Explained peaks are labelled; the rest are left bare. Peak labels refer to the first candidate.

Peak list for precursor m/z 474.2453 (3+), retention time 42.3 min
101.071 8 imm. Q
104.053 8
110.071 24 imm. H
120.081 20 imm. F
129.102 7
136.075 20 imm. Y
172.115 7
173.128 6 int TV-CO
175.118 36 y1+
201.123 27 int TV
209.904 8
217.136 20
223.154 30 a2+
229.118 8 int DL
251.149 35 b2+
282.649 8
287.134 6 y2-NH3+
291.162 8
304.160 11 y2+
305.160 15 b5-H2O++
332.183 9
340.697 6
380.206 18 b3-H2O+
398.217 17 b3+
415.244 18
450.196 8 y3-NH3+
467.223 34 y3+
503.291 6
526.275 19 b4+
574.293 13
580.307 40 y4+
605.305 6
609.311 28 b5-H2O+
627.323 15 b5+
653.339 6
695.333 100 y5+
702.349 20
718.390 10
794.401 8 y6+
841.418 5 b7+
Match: HIFQTVDLYER
Match confidence: 0.99
Elemental formula: C65H97N17O19
Precursor error: -0.4 ppm
Bond coverage: 9 of 10
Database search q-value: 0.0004
Measured neutral mass: 1419.714 Da
Order taken from the database: H1-I2

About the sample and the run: Origin (species): Actinia fragacea. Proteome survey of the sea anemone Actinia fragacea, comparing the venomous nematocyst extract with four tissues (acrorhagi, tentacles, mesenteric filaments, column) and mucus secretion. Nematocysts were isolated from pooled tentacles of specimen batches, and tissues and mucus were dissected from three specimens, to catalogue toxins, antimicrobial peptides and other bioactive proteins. Digest: trypsin. Measurements were performed with Q Exactive HF as the instrument.